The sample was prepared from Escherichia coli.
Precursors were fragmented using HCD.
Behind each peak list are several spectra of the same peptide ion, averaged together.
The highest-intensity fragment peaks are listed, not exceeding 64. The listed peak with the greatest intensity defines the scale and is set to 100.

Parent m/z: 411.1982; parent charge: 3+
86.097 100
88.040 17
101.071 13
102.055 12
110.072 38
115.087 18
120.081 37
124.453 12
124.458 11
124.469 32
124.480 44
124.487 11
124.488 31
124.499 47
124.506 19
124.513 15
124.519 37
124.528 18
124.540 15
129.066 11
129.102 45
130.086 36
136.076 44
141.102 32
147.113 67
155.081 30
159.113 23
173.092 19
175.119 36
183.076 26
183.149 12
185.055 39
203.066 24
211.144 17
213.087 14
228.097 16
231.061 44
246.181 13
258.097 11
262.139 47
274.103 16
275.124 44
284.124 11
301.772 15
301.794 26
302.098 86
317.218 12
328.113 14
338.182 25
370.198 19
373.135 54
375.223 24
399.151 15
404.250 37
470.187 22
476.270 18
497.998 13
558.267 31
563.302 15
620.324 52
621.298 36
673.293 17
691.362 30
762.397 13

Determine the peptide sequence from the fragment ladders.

The uncharged mass of the precursor at m/z 411.1982 (3+) is 1230.573 Da.

In the y series, reading runs from the C-terminus and begins at water plus a proton (19.018):
y1 147.113: +128.095 = K
y2 262.139: +115.026 = D
y3 375.223: +113.084 = L/I
y4 476.270: +101.047 = T
y5 563.302: +87.032 = S
y6 620.324: +57.022 = G
y7 691.362: +71.038 = A
y8 762.397: +71.035 = A
From the last y ion to the intact peptide (MH+): 469.18 = an unresolved gap

Series: b; read from: N-terminus; start: a proton (1.007):
b2 231.061: +230.054 = tentatively D + D
b3 302.098: +71.037 = A
b4 373.135: +71.037 = A
b5 470.187: +97.052 = P

Partial sequence: (230.054 Da)AAPAAGSTLDK. L stands for leucine or isoleucine, which have the same mass.

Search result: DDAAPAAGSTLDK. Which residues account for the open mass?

230.054 = DD (calculated 230.054)
Total: 1230.573 Da calculated, 1230.573 Da from the precursor.

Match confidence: 0.99
Ions assigned: 86.097 [imm(L/I)] | 302.098 [b3] | 147.113 [y1] | 373.135 [b4] | 620.324 [y6] | 262.139 [y2] | 129.102 [y1-H2O] | 231.061 [b2] | 130.086 [y1-NH3] | 691.362 [y7] | 375.223 [y3] | 203.066 [a2] | 470.187 [b5] | 476.270 [y4] | 88.040 [a1] | 274.103 [a3] | 563.302 [y5] | 762.397 [y8]